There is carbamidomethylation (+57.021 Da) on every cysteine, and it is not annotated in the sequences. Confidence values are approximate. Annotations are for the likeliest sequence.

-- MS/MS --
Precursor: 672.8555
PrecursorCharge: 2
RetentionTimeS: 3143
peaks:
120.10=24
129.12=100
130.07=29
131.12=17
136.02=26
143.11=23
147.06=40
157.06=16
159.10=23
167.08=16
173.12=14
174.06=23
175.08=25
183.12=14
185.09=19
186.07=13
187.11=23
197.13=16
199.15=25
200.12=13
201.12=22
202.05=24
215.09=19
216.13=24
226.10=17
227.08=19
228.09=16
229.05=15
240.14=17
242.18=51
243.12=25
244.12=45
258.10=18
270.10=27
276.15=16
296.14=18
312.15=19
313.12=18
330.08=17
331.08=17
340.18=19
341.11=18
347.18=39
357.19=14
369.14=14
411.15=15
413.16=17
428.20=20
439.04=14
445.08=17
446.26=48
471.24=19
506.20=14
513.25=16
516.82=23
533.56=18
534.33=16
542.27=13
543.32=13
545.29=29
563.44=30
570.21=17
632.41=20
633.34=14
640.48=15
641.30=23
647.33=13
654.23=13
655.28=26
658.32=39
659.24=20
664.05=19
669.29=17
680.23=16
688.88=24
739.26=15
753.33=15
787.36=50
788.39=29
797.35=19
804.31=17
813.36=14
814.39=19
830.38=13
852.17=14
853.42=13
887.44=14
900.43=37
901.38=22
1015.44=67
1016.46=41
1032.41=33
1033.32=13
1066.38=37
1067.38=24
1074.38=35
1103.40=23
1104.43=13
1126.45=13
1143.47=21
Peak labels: 147.06: y1, 276.15: y2, 347.18: y3, 446.26: y4, 545.29: y5, 658.32: y6, 787.36: y7, 900.43: y8, 1015.44: y9, 1143.47: y10, 202.05: b2, 330.08: b3, 445.08: b4, 129.12: y1-H2O, 258.10: y2-H2O, 641.30: y6-NH3, 185.09: b2-NH3, 312.15: b3-H2O, 174.06: a2, 428.20: y4-H2O or b4-NH3, 664.05: p-H2O++, 659.24: y6 M+1, 788.39: y7 M+1, 901.38: y8 M+1, 1016.46: y9 M+1
Sequence: NSQDLELVVAEK (prob. 99%)
Modified residues: none
Molecular formula: C57H97N15O22
Calculated monoisotopic mass: 1343.6933 Da
Precursor mass error: +2.4 ppm
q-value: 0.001
Protein's organism: Exaiptasia diaphana
Observed mass: 1343.696 Da
Order taken from the database: N1-S2

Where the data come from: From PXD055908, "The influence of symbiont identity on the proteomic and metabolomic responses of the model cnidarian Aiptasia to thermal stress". Sample: Exaiptasia diaphana. The sample: material: host tissue fraction (symbionts removed). The enzyme used for digestion was trypsin. Note that the data were acquired on Orbitrap Fusion Lumos with HCD fragmentation. Fragment m/z values are accurate only to about 0.5.